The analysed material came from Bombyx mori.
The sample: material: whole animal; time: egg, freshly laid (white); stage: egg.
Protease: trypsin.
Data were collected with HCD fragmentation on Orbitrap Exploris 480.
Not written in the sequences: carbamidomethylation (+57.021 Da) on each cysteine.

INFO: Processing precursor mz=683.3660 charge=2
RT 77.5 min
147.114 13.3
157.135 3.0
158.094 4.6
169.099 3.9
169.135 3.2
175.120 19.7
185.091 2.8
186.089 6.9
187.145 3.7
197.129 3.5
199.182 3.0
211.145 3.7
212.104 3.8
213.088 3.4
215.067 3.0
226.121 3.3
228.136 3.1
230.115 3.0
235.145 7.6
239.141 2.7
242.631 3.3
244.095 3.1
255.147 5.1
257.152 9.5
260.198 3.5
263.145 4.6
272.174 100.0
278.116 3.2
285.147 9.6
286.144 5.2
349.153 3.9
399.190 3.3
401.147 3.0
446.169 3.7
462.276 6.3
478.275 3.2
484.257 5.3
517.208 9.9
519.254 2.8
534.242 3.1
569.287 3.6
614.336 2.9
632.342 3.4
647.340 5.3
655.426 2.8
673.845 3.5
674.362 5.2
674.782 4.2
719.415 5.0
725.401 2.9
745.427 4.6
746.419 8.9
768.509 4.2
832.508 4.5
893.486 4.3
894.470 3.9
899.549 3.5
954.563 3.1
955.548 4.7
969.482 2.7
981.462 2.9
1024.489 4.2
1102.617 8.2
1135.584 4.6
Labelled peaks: 147.114 -> y1, 260.198 -> y2, 478.275 -> y4, 719.415 -> y6, 832.508 -> y7, 186.089 -> b2, 349.153 -> b3, 534.242 -> b5, 768.509 -> y7-CH4SO, 446.169 -> b4-NH3, 517.208 -> b5-NH3, 158.094 -> a2, 674.362 -> parent-H2O++
Assignment: QGYNAIQIM[+15.9949]AIK
P(correct): 99%
Modified residues: oxidation on M9 | Elemental formula: C60H100N16O18S | Calculated mass: 1364.7122 Da | Precursor error: +3.8 ppm | Bond coverage: 7 of 11 | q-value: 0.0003 | Precursor neutral mass: 1364.717 Da